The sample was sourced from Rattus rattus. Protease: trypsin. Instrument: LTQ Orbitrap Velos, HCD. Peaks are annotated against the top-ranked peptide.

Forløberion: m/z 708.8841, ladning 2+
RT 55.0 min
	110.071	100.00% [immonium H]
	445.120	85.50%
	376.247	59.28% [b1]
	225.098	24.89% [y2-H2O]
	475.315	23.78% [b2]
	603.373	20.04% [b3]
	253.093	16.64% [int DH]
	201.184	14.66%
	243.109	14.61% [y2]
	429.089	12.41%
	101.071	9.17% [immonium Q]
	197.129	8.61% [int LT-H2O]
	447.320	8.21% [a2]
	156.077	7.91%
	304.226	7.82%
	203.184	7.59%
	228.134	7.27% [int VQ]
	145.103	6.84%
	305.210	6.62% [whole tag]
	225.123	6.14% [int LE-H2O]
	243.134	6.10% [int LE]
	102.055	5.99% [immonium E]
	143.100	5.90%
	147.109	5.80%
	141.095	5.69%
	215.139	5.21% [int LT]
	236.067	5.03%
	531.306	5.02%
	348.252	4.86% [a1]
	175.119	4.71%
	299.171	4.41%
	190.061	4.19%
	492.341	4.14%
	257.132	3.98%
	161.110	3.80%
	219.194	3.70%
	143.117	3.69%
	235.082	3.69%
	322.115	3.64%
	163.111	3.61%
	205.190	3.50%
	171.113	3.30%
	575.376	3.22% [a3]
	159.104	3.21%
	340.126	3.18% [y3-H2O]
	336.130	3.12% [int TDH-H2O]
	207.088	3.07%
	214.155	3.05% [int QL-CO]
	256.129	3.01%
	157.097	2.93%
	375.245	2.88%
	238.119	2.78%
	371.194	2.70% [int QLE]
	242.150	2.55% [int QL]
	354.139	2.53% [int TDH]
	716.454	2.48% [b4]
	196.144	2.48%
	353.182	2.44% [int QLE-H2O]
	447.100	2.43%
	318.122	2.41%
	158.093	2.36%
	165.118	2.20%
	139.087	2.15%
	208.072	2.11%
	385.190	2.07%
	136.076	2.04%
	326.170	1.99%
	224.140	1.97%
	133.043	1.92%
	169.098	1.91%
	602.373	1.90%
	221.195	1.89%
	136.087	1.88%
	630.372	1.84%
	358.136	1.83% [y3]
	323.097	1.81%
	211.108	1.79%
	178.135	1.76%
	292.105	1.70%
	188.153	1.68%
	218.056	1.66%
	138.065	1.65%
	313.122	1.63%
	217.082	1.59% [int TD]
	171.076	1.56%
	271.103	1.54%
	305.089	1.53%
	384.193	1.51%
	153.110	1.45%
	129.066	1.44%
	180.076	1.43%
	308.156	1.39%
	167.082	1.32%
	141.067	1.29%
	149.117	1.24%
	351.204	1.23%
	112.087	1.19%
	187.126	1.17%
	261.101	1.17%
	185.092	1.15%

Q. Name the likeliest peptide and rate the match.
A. (itraq8)-AVQLELTDHS (prob. 0.99)

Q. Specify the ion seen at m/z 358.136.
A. Ion: y3. m/z: 358.136. Corresponds to the last 3 residues (DHS), charge 1+.

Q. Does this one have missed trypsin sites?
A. Zero missed sites.

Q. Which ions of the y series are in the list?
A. y2 and y3.

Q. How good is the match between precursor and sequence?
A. By calculation the m/z is 708.8854, which means an error of -1.9 ppm.